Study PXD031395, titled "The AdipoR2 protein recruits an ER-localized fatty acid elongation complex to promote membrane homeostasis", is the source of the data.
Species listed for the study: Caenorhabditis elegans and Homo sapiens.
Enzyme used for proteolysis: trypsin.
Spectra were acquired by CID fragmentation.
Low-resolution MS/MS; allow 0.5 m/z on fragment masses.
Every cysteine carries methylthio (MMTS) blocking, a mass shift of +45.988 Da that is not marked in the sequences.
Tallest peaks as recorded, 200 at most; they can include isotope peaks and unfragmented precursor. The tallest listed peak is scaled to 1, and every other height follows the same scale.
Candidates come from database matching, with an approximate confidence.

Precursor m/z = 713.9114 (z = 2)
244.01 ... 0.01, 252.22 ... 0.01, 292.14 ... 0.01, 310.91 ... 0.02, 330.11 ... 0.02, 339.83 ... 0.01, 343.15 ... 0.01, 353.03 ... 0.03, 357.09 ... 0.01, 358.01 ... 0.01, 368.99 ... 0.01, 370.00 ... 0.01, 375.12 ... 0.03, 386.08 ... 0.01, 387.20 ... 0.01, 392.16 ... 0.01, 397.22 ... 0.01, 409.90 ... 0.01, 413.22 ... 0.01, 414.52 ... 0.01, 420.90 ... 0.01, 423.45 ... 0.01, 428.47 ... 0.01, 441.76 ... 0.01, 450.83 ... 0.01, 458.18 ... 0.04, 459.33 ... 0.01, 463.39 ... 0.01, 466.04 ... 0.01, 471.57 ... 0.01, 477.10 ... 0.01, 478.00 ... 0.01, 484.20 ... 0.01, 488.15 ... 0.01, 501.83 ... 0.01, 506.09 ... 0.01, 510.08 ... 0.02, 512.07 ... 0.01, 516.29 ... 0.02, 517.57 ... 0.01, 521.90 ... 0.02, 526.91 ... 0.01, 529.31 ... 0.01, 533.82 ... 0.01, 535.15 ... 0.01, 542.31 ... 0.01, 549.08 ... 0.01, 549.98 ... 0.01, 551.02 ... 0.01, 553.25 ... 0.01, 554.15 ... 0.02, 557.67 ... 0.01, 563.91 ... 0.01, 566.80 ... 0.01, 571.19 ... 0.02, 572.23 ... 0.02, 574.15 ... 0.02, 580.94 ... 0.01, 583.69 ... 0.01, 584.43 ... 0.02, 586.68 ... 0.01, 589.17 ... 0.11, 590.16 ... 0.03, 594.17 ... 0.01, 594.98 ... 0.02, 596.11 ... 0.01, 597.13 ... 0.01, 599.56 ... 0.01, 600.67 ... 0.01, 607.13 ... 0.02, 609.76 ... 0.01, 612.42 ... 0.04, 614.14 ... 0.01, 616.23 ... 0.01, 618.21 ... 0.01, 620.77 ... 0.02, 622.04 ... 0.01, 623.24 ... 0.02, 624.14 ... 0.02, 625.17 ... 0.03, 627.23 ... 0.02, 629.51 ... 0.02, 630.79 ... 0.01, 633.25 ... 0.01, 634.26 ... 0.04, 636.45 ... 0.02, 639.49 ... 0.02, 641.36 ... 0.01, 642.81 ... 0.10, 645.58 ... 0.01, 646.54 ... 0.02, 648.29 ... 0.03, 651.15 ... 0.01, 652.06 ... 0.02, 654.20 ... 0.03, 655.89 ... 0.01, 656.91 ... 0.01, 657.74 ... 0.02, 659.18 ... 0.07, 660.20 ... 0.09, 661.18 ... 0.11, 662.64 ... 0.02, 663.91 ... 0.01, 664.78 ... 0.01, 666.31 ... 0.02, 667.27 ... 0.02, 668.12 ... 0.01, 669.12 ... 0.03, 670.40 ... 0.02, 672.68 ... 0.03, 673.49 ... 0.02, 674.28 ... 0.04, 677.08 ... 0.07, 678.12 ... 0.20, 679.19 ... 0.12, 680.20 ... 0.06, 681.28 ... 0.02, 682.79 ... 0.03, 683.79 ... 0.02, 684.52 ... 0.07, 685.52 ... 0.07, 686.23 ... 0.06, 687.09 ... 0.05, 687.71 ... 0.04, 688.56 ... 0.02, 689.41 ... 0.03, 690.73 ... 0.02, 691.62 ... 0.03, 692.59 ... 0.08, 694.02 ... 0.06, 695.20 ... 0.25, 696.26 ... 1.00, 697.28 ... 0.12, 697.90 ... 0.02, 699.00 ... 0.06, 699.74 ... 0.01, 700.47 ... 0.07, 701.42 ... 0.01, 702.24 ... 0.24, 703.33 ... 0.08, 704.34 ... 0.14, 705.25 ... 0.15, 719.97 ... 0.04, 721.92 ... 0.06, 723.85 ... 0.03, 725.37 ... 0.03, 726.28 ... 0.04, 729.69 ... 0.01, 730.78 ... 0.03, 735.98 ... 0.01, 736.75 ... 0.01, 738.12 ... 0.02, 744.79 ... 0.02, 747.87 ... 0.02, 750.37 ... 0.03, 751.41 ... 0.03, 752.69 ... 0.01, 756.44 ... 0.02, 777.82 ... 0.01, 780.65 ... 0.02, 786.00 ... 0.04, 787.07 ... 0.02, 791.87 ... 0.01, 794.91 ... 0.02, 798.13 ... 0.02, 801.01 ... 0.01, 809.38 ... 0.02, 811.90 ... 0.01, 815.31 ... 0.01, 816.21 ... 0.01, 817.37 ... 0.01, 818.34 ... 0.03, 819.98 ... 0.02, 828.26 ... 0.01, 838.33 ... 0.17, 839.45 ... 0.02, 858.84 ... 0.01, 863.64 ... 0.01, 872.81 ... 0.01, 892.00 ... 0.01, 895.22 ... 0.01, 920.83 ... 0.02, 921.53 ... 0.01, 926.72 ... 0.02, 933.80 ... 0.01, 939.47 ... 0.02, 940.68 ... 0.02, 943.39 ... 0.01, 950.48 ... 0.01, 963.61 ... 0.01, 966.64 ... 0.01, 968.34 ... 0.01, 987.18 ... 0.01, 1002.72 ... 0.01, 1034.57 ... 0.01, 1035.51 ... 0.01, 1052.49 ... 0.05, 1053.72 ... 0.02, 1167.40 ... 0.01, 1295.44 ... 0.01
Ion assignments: 375.12 y3 +DQL; 589.17 y5 +TL; 702.24 y6 +I; 725.37 b8; 838.33 b9 +I; 939.47 b10 +T; 1052.49 b11 +L; 571.19 y5-H2O; 590.16 y5 13C; 703.33 y6 13C; 839.45 b9 13C
Proposed peptide: ILAAGGEIITLDQL [low, 50%]